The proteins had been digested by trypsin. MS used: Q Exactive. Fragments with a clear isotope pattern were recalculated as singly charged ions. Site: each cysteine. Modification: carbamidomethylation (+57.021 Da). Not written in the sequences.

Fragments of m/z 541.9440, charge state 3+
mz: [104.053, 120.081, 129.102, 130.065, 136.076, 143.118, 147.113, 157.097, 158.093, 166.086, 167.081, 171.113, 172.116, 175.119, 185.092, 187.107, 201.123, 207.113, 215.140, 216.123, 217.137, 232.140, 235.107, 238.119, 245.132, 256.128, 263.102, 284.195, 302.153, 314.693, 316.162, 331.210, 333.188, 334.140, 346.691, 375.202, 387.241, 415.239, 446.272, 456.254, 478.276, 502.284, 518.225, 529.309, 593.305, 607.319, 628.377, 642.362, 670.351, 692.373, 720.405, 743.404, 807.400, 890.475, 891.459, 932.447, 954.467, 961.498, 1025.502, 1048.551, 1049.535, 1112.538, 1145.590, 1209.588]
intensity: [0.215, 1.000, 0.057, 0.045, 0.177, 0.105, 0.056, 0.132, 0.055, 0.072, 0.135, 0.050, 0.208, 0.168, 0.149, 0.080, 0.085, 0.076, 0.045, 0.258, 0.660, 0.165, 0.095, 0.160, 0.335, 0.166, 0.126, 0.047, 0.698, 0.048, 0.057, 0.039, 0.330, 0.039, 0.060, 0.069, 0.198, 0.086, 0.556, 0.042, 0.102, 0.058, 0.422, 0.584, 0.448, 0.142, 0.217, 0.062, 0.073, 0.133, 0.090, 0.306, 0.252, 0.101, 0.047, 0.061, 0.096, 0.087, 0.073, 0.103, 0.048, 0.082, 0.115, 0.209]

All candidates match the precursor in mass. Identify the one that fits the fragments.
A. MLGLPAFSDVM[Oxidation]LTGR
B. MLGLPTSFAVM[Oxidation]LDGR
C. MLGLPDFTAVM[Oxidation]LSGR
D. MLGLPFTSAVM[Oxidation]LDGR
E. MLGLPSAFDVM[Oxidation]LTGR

E, sequence MLGLPSAFDVM[Oxidation]LTGR.

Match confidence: 99%
Explained peaks: 120.081 is imm F, 302.153 is b3, 217.137 is a2, 529.309 is y5-CH4SO, 446.272 is y4, 593.305 is y5, 518.225 is int. PSAFD, 245.132 is b2, 333.188 is y3, 743.404 is y7-CH4SO, 807.400 is y7, 628.377 is y6-CH4SO, 104.053 is imm M, 1209.588 is y11, 387.241 is a4, 175.119 is y1, 256.128 is int. PSA, 232.140 is y2, 238.119 is int. PSA-H2O, 185.092 is int. PS, 167.081 is int. PS-H2O, 692.373 is y6, 157.097 is int. PS-CO, 263.102 is int. FD, 1145.590 is y11-CH4SO, 143.118 is int. LG-CO, 890.475 is y8-CH4SO, 954.467 is y8, 235.107 is int. FD-CO, 415.239 is b4, 1112.538 is y10, 670.351 is b7, 1025.502 is y9, 642.362 is a7, 932.447 is b9, 346.691 is y6^2, 316.162 is y3-NH3, 158.093 is y1-NH3, 171.113 is int. LG, 314.693 is y6-CH4SO^2, 284.195 is int. LGL, 215.140 is int. LT, 334.140 is int. AFD